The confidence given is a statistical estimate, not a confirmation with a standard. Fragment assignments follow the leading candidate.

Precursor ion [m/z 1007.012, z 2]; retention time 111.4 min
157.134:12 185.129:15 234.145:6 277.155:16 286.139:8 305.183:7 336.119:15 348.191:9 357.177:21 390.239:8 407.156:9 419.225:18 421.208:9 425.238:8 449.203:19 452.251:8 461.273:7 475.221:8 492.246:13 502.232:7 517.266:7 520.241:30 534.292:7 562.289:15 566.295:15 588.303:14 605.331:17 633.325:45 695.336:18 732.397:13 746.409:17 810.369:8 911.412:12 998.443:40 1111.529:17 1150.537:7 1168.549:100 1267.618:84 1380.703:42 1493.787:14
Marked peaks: {"234.145": "y2 +SK", "305.183": "y3 +A", "419.225": "y4 +N", "566.295": "y5 +F", "695.336": "y6 +E", "810.369": "y7 +D", "911.412": "y8 +T", "998.443": "y9 +S", "1111.529": "y10 +L", "1168.549": "y11 +G", "1267.618": "y12 +V", "1380.703": "y13 +I", "1493.787": "y14 +L", "185.129": "b2 +AL", "357.177": "b4 +GD", "520.241": "b5 +Y", "633.325": "b6 +L", "746.409": "b7 +I", "1150.537": "y11-H2O", "502.232": "b5-H2O", "157.134": "a2", "492.246": "a5", "605.331": "a6", "277.155": "internal-YL", "286.139": "internal-LGD", "336.119": "internal-GDY", "390.239": "internal-YLI", "449.203": "internal-LGDY"}
Interpretation: ALGDYLIVGLSTDEFNASK (firm, 99%)
Formula: C90H141N21O31; Calculated monoisotopic mass: 2012.0102 Da; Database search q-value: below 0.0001; Species: Paracoccus denitrificans

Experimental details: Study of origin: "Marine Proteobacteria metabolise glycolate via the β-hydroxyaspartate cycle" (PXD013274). The sample comes from Paracoccus denitrificans PD1222. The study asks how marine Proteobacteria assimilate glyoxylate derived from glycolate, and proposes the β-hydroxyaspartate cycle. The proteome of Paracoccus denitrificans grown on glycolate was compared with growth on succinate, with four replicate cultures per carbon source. Recorded for this sample: strain: PD1222; material: cells; time: mid-exponential phase; extract: SDS lysate, tryptic peptides (SP3). Digestion: trypsin. For these measurements the instrument was Q Exactive.